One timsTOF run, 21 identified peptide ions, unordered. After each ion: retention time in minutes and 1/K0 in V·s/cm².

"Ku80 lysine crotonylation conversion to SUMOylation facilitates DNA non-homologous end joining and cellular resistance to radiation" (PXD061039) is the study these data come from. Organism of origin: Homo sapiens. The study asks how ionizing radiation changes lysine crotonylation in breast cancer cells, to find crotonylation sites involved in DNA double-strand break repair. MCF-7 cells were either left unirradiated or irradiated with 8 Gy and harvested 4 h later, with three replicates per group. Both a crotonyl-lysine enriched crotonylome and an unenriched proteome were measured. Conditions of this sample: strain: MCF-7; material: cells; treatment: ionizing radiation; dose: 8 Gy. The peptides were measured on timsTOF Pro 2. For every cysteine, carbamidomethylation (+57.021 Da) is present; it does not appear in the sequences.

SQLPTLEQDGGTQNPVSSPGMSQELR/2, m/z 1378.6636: 46.2 min, 1/K0 1.334
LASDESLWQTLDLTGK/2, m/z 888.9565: 69.8 min, 1/K0 1.123
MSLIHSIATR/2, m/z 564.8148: 21.9 min, 1/K0 0.924
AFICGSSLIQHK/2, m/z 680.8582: 25.1 min, 1/K0 1.019
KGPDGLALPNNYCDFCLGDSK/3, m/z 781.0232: 51.4 min, 1/K0 0.915
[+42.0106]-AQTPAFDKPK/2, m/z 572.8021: 13.3 min, 1/K0 0.927
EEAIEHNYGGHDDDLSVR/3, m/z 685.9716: 14.1 min, 1/K0 0.900
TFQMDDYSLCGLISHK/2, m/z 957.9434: 57.2 min, 1/K0 1.191
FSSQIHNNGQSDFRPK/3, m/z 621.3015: 8.0 min, 1/K0 0.892
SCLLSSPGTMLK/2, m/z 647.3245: 38.2 min, 1/K0 0.957
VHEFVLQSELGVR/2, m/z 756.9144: 38.0 min, 1/K0 1.045
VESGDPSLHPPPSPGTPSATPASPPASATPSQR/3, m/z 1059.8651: 28.1 min, 1/K0 1.052
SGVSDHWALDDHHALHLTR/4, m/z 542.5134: 25.0 min, 1/K0 0.852
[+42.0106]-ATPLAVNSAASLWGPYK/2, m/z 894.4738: 77.9 min, 1/K0 1.201
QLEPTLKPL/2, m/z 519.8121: 35.1 min, 1/K0 0.869
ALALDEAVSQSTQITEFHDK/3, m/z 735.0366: 49.8 min, 1/K0 0.999
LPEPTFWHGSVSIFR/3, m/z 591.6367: 62.0 min, 1/K0 0.850
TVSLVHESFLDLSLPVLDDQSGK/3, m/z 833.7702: 79.5 min, 1/K0 0.951
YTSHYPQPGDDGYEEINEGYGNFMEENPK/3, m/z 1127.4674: 47.4 min, 1/K0 1.067
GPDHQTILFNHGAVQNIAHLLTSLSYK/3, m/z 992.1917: 75.0 min, 1/K0 1.070
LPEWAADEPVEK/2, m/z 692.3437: 33.5 min, 1/K0 0.979